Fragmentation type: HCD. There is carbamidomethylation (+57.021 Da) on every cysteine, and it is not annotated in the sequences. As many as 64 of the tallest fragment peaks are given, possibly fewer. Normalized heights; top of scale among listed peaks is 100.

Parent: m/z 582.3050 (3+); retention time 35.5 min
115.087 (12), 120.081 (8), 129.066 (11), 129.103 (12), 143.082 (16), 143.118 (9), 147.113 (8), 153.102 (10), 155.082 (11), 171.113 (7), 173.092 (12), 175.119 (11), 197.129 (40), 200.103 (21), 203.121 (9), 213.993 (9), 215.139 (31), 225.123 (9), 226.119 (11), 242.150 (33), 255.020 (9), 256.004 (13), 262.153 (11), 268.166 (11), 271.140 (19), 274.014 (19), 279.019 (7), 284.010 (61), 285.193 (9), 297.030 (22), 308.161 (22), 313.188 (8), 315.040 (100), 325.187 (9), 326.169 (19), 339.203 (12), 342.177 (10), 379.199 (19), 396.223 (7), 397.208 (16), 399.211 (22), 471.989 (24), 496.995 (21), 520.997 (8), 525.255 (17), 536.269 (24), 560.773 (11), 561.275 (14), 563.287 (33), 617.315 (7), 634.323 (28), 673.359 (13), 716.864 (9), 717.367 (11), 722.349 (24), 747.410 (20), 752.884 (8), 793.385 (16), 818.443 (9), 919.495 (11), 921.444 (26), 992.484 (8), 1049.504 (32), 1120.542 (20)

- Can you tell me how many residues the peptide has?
  19 residues.

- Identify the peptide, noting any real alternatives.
  AAVAGAALAGAGAAWHHSR (99%)

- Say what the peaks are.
  - 242.150: b3
- 1049.504: y10
- 921.444: y8
- 722.349: y5
- 536.269: y4
- 399.211: y3
- 200.103: internal AGA
- 1120.542: y11
- 271.140: internal AGAA
- 525.255: y10^2+
- 143.082: b2
- 793.385: y6
- 561.275: y11^2+ isotope
- 115.087: a2
- 717.367: y15^2+ isotope
- 175.119: y1
- 262.153: y2
- 560.773: y11^2+
- 716.864: y15^2+
- 285.193: a4
- 992.484: y9
- 313.188: b4
- 617.315: y12^2+